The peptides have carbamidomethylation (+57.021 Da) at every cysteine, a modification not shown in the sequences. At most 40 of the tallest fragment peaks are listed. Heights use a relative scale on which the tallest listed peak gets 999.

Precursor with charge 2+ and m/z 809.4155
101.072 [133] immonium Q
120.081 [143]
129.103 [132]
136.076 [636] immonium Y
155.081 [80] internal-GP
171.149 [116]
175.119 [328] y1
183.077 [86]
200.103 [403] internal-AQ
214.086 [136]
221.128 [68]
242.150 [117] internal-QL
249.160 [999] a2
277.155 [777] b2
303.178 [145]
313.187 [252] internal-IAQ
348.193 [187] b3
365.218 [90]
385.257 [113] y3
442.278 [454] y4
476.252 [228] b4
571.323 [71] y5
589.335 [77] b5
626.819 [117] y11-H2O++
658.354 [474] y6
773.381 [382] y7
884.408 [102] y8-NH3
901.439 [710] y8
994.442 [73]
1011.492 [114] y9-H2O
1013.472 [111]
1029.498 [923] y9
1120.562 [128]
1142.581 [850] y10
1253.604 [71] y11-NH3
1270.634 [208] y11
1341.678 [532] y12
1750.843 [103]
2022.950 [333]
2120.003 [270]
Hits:
#1 YIAQLQQDSEGPIR [99%]
Explained intensity: 83%
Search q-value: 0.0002
Protein match: Protein kinase domain-containing protein (Tb10.70.6740, Q38CA8)
Position in protein: 455-468
Taxon: Trypanosoma brucei
Measured neutral mass: 1616.816 Da
Order not fixed by the main ion series: Y1-I2, P12-I13

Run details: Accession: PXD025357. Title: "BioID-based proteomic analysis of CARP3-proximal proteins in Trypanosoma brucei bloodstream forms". The sample originates from Trypanosoma brucei. Conditions of this sample: material: cells; time: bloodstream form. The sample was digested using trypsin. Run on Q Exactive. Multiply charged fragments may be listed at their singly charged m/z, since the data were charge-deconvoluted.